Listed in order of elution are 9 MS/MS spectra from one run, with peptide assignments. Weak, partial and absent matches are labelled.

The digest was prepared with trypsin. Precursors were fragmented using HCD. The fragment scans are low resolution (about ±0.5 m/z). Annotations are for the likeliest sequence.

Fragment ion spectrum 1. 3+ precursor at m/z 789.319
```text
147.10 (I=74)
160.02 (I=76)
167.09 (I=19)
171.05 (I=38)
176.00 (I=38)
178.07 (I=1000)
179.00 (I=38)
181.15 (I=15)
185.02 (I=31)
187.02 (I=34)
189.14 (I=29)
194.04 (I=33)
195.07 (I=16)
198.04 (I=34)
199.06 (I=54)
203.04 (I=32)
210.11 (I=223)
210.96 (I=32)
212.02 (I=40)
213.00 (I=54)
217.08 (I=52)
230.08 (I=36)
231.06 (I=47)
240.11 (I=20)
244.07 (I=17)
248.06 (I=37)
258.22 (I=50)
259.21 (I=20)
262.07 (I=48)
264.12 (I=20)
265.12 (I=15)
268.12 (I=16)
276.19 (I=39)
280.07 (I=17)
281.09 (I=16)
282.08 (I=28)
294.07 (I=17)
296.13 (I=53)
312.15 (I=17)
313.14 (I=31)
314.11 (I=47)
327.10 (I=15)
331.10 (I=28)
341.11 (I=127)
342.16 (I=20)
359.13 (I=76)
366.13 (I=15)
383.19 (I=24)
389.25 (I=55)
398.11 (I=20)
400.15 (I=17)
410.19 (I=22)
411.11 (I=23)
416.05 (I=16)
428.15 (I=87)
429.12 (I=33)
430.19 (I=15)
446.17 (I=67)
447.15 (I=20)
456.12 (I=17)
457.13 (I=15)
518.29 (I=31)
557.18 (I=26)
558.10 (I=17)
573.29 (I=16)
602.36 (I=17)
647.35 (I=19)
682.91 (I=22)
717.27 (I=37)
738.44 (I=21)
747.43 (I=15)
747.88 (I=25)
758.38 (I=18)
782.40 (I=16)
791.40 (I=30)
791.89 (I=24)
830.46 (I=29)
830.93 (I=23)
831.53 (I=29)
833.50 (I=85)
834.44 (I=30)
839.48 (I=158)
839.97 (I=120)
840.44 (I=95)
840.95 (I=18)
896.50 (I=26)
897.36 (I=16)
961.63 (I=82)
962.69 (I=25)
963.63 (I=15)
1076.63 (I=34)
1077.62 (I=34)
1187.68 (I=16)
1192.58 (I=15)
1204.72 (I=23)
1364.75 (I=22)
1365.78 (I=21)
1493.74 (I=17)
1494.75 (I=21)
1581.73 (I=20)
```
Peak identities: 147.10 is y1, 230.08 is b2-18, 248.06 is b2, 258.22 is y2-18, 276.19 is y2, 331.10 is a3, 341.11 is b3-18, 359.13 is b3, 389.25 is y3, 428.15 is b4-18, 446.17 is b4, 447.15 is b4 isotope, 518.29 is y4, 557.18 is b5-18, 682.91 is y11^2+, 833.50 is y7, 834.44 is y7 isotope, 839.48 is y14^2+, 896.50 is y15^2+, 961.63 is y8, 962.69 is y8 isotope, 1076.63 is y9, 1204.72 is y10, 1364.75 is y11, 1365.78 is y11 isotope
Best hit: C(+57.02)SQ(-17.03)SENPSEC(+57.02)QDKGEEELEK, medium, 75%; else another sequence or form, very low, 25%

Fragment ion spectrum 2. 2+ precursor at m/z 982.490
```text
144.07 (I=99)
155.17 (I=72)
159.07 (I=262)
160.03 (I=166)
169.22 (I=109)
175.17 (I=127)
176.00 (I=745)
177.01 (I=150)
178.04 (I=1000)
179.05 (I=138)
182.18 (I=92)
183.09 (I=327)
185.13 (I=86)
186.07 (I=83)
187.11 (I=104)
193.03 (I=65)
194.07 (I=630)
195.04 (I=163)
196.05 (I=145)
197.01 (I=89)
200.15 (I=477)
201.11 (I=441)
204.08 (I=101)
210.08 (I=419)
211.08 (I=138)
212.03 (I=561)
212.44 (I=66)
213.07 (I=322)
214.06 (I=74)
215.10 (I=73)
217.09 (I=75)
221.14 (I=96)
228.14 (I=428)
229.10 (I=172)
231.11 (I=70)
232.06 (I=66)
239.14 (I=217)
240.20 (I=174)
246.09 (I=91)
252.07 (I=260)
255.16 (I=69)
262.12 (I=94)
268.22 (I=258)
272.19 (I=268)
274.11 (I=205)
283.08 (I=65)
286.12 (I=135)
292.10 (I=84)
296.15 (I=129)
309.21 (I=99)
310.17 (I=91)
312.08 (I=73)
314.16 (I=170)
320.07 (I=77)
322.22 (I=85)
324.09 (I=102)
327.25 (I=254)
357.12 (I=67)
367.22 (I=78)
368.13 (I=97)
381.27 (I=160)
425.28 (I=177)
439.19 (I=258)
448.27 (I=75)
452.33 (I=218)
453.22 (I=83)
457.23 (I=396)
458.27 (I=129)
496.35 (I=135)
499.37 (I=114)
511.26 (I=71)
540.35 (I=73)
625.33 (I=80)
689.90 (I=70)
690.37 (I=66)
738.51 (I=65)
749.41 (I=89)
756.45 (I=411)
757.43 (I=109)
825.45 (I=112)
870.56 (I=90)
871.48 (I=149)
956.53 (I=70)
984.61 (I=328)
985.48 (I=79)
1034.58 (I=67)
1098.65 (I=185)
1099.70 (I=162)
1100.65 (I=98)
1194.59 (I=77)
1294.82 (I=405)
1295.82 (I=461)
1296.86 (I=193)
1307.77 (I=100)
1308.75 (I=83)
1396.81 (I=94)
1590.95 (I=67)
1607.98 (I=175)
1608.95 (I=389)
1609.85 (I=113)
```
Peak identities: 175.17 is y1, 200.15 is a2, 210.08 is b2-18, 228.14 is b2, 255.16 is y2-17, 272.19 is y2, 367.22 is y3-18, 425.28 is a4, 499.37 is y4, 540.35 is a5, 689.90 is y12-18^2+, 749.41 is b7-17, 756.45 is y6, 757.43 is y6 isotope, 871.48 is y7, 984.61 is y8, 985.48 is y8 isotope, 1295.82 is y11, 1296.86 is y11 isotope, 1396.81 is y12, 1590.95 is y14-18, 1608.95 is y14, 1609.85 is y14 isotope
Best hit: NLQPDTPVDIN(+0.98)QENIPR, fairly high, 90%; else NLQPDTPVDINQ(+0.98)ENIPR, very low, 5%
The doubt is over which residue is modified.
Formula: C83H134N24O31

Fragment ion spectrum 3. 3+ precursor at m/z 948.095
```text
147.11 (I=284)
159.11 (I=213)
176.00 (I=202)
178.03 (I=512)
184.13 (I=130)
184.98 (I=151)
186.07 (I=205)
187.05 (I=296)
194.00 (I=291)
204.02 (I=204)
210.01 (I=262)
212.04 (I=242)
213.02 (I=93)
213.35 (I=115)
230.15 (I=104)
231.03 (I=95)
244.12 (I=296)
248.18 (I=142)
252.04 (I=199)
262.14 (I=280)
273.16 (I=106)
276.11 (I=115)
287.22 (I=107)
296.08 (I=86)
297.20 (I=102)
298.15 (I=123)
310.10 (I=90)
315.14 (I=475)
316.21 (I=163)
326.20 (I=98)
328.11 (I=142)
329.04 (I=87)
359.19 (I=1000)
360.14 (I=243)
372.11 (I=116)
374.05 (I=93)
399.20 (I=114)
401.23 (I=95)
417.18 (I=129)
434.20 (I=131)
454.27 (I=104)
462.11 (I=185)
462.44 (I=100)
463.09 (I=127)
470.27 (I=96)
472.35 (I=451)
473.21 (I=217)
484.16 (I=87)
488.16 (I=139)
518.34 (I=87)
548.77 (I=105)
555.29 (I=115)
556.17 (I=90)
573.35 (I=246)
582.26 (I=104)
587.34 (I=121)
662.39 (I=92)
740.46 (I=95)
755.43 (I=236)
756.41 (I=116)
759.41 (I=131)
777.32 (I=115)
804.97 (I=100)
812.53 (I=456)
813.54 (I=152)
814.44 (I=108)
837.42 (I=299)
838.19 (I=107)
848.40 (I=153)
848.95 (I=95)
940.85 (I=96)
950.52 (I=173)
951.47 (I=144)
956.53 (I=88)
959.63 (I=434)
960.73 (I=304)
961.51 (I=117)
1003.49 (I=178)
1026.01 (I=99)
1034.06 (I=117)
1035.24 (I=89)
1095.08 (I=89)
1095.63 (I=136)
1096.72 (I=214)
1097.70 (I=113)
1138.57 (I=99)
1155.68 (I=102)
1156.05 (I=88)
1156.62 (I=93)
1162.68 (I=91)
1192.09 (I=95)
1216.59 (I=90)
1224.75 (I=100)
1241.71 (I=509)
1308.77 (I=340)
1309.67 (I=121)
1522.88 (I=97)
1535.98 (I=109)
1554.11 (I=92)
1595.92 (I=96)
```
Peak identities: 147.11 is y1, 159.11 is immonium W, 187.05 is b2, 244.12 is y2-18, 262.14 is y2, 287.22 is a3, 297.20 is b3-18, 298.15 is b3-17, 315.14 is b3, 359.19 is y3, 360.14 is y3 isotope, 434.20 is a4, 454.27 is y4-18, 472.35 is y4, 548.77 is y10^2+, 587.34 is y5, 755.43 is y7, 756.41 is y7 isotope, 804.97 is y15^2+, 812.53 is y8, 813.54 is y8 isotope, 848.40 is y16^2+, 959.63 is y9, 960.73 is y9 isotope, 1034.06 is y19^2+, 1096.72 is y10, 1097.70 is y10 isotope, 1155.68 is y21^2+, 1308.77 is y12, 1309.67 is y12 isotope
Best hit: ADQFANEWGQSGKDPN(+0.98)HFGPADLPDK, fairly high, 95%
Formula: C125H176N34O43

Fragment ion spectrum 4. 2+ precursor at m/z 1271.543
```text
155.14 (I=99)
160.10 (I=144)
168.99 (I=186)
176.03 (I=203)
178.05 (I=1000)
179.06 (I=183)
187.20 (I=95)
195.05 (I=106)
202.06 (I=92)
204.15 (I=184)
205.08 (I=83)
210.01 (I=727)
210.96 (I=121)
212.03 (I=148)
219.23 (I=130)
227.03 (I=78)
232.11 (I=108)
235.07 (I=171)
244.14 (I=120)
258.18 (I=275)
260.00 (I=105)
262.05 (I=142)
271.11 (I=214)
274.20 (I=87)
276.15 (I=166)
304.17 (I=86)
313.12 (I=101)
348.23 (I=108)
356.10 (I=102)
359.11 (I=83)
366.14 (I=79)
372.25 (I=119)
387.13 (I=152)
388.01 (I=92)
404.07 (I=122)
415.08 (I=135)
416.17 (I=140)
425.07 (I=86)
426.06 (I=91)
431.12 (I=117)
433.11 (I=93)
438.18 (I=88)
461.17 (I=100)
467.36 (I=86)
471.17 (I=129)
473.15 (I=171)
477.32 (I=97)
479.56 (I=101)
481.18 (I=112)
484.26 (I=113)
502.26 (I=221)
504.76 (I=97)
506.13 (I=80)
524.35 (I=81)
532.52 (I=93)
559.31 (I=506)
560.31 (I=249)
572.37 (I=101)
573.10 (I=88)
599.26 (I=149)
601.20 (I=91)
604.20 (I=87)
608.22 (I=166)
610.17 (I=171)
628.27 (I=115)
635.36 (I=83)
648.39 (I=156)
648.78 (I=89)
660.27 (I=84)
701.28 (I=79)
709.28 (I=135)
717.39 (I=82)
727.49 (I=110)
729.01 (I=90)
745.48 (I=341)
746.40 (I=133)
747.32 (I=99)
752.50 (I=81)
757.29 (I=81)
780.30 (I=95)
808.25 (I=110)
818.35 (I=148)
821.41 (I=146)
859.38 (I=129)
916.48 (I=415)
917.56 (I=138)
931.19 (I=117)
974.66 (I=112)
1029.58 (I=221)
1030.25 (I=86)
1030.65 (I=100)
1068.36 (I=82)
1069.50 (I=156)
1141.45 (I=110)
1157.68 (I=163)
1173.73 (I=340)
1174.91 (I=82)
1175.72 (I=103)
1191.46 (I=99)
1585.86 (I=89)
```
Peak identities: 258.18 is y2-18, 276.15 is y2, 359.11 is b3-18, 484.26 is y4-18, 502.26 is y4, 559.31 is y5, 560.31 is y5 isotope, 745.48 is y6, 746.40 is y6 isotope, 752.50 is y13^2+ or a7, 780.30 is b7, 859.38 is y7, 916.48 is y8, 917.56 is y8 isotope, 1029.58 is y9, 1157.68 is y10
Best hit: (+43.01)-FEGSGC(+57.02)VVC(+57.02)NTMQLGNWGPEEK, medium, 65%; else another sequence or form, very low, 35%

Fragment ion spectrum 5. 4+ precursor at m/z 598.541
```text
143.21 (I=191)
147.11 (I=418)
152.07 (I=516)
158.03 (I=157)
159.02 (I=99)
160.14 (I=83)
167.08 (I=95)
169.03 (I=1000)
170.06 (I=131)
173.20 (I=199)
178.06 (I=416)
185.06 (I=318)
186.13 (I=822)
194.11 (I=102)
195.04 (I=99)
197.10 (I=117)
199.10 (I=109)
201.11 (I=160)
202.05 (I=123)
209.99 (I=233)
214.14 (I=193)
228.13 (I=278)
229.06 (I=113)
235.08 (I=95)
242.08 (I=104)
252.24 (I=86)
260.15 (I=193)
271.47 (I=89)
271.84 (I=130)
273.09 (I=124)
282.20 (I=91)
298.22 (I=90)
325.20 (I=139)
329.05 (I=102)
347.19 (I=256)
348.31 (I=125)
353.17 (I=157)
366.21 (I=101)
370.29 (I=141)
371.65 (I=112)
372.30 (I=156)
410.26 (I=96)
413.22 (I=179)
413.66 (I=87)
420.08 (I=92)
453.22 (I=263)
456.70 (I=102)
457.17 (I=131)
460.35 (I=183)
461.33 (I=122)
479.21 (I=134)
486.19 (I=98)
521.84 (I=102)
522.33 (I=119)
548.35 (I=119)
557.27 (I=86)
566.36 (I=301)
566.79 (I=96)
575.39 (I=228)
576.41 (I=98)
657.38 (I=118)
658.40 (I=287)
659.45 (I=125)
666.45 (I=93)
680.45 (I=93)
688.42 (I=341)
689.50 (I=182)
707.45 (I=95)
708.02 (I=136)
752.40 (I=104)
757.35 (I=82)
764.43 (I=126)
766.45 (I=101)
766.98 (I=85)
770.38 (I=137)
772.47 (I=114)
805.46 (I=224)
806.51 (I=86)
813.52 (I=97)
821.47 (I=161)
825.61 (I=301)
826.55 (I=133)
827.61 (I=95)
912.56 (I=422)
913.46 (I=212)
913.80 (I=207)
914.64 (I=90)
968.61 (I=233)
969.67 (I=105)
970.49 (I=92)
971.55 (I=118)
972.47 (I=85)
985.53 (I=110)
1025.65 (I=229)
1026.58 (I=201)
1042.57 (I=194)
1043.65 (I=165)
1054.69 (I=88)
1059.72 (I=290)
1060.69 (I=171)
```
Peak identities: 147.11 is y1, 186.13 is b2, 260.15 is y2, 347.19 is y3, 460.35 is y4, 575.39 is y5, 576.41 is y5 isotope, 666.45 is y12^2+, 688.42 is y6, 689.50 is y6 isotope, 766.45 is y14^2+, 825.61 is y7, 826.55 is y7 isotope, 912.56 is y8, 913.46 is y8 isotope, 1042.57 is y9-17 or b10-18, 1059.72 is y9, 1060.69 is y9 isotope
Best hit: GQPATM(+57.02)GC(+57.02)SISNAFSHIDISLK, medium, 65%; else another sequence or form, very low, 35%

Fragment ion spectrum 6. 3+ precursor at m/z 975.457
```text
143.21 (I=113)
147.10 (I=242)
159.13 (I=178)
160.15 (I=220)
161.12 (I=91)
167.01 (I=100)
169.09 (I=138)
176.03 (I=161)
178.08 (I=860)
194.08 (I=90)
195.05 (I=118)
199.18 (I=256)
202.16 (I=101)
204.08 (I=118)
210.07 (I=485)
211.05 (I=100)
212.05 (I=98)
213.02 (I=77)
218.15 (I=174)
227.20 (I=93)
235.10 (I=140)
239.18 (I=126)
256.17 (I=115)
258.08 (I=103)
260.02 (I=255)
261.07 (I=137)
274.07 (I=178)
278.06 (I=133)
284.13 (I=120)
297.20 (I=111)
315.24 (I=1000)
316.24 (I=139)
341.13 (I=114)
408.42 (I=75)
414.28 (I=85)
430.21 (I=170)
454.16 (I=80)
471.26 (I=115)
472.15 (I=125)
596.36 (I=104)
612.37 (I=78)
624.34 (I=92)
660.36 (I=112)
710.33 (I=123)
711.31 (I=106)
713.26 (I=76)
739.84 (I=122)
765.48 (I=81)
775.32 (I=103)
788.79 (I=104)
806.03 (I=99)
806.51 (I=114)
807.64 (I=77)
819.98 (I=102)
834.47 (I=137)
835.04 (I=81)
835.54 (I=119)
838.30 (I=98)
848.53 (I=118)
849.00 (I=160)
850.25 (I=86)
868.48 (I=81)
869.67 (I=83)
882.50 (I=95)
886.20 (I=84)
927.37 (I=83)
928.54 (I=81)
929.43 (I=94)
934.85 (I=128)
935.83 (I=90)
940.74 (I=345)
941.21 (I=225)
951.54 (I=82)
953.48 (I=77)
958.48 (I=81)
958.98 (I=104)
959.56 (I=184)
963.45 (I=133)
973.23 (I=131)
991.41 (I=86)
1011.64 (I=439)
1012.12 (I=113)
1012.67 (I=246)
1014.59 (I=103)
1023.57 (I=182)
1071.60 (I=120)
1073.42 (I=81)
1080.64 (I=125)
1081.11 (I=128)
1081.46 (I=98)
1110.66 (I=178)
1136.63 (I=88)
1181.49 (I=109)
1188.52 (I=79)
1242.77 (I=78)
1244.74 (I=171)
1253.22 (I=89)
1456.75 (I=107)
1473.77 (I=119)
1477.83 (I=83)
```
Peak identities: no ion series assigned
Best hit: no reliable match

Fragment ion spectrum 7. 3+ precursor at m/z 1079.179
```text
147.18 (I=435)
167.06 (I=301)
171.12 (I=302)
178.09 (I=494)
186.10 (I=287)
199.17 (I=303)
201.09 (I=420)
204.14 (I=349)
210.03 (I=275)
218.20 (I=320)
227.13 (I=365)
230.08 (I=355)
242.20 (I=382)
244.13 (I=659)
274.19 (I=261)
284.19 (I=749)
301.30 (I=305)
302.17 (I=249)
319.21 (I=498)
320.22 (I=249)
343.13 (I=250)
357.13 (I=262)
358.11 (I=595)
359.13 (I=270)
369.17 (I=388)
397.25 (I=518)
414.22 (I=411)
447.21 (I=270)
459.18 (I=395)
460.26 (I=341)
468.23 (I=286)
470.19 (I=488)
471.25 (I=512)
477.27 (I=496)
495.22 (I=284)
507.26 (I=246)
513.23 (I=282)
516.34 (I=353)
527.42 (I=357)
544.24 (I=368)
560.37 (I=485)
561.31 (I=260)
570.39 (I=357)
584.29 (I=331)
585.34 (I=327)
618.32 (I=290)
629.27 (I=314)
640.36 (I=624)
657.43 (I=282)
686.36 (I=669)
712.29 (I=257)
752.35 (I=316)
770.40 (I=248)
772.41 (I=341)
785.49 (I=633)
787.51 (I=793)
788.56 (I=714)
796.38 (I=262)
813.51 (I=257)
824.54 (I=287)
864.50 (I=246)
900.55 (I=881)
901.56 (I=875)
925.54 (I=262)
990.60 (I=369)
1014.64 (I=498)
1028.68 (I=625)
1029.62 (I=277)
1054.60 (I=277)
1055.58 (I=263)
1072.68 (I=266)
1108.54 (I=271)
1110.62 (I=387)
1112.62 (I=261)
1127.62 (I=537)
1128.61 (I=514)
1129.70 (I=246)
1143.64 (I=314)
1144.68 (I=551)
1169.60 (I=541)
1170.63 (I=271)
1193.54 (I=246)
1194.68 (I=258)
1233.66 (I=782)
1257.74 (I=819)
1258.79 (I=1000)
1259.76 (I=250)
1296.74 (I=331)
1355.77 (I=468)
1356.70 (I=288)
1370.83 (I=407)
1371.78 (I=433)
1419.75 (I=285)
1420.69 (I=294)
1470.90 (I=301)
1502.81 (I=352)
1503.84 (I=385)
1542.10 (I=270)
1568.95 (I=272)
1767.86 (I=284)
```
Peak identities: 147.18 is y1, 171.12 is b3^2+, 218.20 is y2, 244.13 is b2, 319.21 is y3, 470.19 is b4, 477.27 is y5, 495.22 is y9^2+, 527.42 is b5, 629.27 is b11^2+, 640.36 is b6, 770.40 is b7-17, 787.51 is b7, 900.55 is b8, 1028.68 is b9, 1029.62 is b9 isotope, 1143.64 is b10, 1233.66 is y11, 1257.74 is b11, 1370.83 is b12, 1419.75 is y13, 1420.69 is y13 isotope
Best hit: KDPEGLFLQDNIVAEFSVDENGH(+57.02)M(+15.99)SATAK, low, 60%; else KDPEGLFLQDNIVAEFSVDE(+57.02)NGHM(+15.99)SATAK, very low, 5%; else another sequence or form, very low, 35%
The doubt is over which residue is modified.

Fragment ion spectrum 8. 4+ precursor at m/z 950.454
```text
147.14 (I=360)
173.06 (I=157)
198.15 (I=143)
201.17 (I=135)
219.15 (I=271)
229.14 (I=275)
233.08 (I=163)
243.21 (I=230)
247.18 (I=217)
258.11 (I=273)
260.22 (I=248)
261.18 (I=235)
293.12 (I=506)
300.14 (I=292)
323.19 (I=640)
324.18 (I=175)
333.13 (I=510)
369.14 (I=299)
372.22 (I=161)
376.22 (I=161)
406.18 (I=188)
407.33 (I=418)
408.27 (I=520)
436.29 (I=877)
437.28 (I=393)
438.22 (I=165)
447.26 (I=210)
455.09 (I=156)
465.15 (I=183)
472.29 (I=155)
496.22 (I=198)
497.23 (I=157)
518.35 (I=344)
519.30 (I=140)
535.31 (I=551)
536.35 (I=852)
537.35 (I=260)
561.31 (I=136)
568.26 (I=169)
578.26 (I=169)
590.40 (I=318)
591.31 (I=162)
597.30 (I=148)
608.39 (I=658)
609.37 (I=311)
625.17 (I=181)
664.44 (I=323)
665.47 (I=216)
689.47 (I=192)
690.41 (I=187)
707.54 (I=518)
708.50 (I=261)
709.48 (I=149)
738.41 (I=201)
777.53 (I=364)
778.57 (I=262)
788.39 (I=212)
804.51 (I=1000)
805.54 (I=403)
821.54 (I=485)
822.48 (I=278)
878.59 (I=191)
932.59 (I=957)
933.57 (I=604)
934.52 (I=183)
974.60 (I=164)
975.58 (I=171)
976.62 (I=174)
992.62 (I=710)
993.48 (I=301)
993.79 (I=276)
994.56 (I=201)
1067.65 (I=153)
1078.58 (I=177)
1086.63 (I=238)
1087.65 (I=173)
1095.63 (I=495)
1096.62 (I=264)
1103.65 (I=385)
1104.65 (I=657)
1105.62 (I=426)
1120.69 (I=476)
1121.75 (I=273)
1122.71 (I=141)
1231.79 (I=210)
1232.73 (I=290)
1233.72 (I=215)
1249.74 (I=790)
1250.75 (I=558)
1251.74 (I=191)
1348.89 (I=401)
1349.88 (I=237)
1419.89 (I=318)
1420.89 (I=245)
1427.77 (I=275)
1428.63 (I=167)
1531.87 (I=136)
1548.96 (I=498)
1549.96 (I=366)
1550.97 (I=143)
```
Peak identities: 147.14 is y1, 173.06 is b2, 243.21 is y2-17, 260.22 is y2, 407.33 is y3, 536.35 is y4, 537.35 is y4 isotope, 590.40 is b6-18, 591.31 is b6-18 isotope, 608.39 is b6, 609.37 is b6 isotope, 664.44 is y5, 689.47 is b7-18, 707.54 is b7, 708.50 is b7 isotope, 777.53 is y6, 804.51 is b8, 805.54 is b8 isotope, 878.59 is y7, 974.60 is y8-18, 975.58 is y8-17, 976.62 is b10, 992.62 is y8, 993.48 is y8 isotope, 1067.65 is b19-18^2+, 1086.63 is b11-18, 1087.65 is b11-18 isotope, 1104.65 is b11, 1105.62 is b11 isotope, 1120.69 is y9, 1121.75 is y9 isotope, 1232.73 is y10-17, 1233.72 is y10-17 isotope, 1249.74 is y10, 1250.75 is y10 isotope, 1348.89 is y11, 1349.88 is y11 isotope, 1419.89 is y12, 1420.89 is y12 isotope, 1427.77 is b13, 1428.63 is b13 isotope, 1531.87 is y13-17, 1548.96 is y13, 1549.96 is y13 isotope
Best hit: ATPPQIVN(-17.03)GDQYC(+57.02)GDYELFVEAVEQNTLQEFLK, very low, 35%; else ATPPQIVNGDQ(-17.03)YC(+57.02)GDYELFVEAVEQNTLQEFLK, very low, 30%; else another sequence or form, very low, 35%
The doubt is over which residue is modified.

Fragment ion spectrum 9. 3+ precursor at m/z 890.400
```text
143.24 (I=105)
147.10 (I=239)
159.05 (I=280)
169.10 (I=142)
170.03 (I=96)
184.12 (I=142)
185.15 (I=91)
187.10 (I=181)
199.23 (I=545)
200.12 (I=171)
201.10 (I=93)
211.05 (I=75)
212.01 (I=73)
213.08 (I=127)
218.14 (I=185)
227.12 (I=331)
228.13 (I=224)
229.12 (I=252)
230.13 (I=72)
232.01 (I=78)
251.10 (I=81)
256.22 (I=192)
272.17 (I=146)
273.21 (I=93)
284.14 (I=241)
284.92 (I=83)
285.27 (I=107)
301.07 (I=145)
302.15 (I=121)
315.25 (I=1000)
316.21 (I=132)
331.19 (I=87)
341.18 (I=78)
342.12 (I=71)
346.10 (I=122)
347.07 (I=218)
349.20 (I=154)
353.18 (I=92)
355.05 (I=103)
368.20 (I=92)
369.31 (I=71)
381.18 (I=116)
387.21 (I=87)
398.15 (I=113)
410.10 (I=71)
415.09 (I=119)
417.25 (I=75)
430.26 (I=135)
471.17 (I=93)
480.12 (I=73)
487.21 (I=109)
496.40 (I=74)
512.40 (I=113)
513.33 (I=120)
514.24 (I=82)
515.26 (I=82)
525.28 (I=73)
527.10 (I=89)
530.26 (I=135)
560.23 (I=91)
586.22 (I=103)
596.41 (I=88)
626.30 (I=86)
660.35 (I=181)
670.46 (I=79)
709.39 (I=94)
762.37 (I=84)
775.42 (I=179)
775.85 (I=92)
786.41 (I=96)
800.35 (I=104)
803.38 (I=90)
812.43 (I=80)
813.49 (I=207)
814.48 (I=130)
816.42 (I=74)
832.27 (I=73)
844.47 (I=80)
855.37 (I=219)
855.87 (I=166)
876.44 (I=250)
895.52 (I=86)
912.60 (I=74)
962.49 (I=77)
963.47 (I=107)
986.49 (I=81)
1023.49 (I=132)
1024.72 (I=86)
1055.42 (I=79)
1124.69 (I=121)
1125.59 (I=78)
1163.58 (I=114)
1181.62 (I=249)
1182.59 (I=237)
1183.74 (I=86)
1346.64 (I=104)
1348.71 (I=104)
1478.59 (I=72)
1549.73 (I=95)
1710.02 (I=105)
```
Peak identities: 147.10 is y1, 159.05 is immonium W, 218.14 is y2, 256.22 is a2, 284.14 is b2, 315.25 is y3, 430.26 is y4, 512.40 is b4 or y9^2+, 660.35 is y6, 670.46 is a5, 775.42 is y7, 813.49 is b6, 814.48 is b6 isotope, 876.44 is y8, 895.52 is b7-17, 912.60 is b7, 986.49 is y18^2+, 1023.49 is y9, 1055.42 is b8-17, 1124.69 is y10, 1163.58 is y11-18, 1181.62 is y11
Best hit: (+57.02)-LLNNWDVC(+57.02)ADMVGTFTDTEDPAK, medium, 70%; else another sequence or form, very low, 30%